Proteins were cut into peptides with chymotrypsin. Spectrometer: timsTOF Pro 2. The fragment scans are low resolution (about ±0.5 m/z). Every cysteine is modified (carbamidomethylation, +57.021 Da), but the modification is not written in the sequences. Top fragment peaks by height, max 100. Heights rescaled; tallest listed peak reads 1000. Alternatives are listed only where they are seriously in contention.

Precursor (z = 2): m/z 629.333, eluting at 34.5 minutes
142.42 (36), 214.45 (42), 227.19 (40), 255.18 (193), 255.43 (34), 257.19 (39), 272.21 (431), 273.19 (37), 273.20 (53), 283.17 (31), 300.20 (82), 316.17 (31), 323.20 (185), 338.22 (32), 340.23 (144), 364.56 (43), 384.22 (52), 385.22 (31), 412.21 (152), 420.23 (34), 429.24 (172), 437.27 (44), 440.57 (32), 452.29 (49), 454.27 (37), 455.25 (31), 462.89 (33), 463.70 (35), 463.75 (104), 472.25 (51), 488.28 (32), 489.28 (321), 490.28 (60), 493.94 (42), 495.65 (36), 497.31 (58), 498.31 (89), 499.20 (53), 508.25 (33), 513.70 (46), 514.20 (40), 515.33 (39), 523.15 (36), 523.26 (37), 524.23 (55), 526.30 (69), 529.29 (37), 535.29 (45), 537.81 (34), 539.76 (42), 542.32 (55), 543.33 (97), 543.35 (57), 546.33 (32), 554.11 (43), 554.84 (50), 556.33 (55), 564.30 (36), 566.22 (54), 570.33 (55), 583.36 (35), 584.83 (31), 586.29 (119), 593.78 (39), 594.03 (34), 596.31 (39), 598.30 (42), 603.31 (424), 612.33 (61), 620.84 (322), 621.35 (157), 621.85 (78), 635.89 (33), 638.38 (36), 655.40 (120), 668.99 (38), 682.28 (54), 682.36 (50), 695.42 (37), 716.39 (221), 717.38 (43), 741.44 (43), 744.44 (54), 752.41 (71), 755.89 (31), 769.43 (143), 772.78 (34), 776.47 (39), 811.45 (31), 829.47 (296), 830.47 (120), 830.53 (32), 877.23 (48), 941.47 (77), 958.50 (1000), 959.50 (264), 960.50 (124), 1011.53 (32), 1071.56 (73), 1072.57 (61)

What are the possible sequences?
WIEILNPNKM - high, 99%

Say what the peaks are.
y8 = 958.50, a2 = 272.21, y5 = 603.31, y4 = 489.28, y7 = 829.47, y8 isotope = 959.50, y6 = 716.39, b3 = 429.24, b3-17 = 412.21, b6 = 769.43, y7 isotope = 830.47, b5 = 655.40, y5-17 = 586.29, b2 = 300.20, y8-17 = 941.47, y9 = 1071.56, b6-17 = 752.41, y9 isotope = 1072.57, y4 isotope = 490.28, b4 = 542.32, b4-18 = 524.23, y4-17 = 472.25, y6 isotope = 717.38

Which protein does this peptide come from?
Lactoylglutathione lyase (GLO1, Q04760), residues 171 to 180.

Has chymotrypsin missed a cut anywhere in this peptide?
2, namely after W1 and L5.